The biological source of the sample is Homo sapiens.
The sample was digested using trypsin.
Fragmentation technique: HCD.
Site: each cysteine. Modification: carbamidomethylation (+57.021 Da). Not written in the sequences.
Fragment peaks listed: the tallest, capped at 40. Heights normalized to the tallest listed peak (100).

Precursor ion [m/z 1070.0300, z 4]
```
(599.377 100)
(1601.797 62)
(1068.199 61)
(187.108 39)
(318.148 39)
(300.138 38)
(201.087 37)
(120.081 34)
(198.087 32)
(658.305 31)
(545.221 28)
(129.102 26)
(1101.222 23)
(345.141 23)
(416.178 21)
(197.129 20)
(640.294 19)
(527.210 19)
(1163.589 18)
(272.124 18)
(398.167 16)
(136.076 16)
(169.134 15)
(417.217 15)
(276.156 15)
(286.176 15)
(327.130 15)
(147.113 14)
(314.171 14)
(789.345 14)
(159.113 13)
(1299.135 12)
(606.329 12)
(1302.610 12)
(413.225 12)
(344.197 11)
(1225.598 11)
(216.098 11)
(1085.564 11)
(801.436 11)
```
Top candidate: GSAEAELMSVVPVFYVFHYLETGNHWNIFHSDPLIEK via the M+1 peak
Chance of being right: 90%
Theoretical neutral mass: 4275.0776 Da; Share of listed intensity explained: 96%; Order not shown by the fragments: G1-A3, S9-V10, P12-V16, H18-I28, F29-H30, S31-D32, P33-I35
Interpreted peaks: y5 at 599.377; y26²⁺ at 1601.797; y26³⁺ at 1068.199; internal SV at 187.108; internal MSV at 318.148; internal MSV-H2O at 300.138; internal AE at 201.087; immonium F at 120.081; b3-H2O at 198.087; b7 at 658.305; b6 at 545.221; y1-H2O at 129.102; y27³⁺ at 1101.222; b4 at 345.141; b5 at 416.178; internal VP at 197.129; b7-H2O at 640.294; b6-H2O at 527.210; internal AEA at 272.124; b5-H2O at 398.167; immonium Y at 136.076; internal VP-CO at 169.134; internal MSVV at 417.217; y2 at 276.156; internal SVV at 286.176; b4-H2O at 327.130; y1 at 147.113; internal AEL at 314.171; b8 at 789.345; internal SV-CO at 159.113; y21²⁺ at 1299.135; internal PVFYV at 606.329; internal PVF at 344.197; y20²⁺ at 1225.598; b3 at 216.098; y9 at 1085.564; y7 at 801.436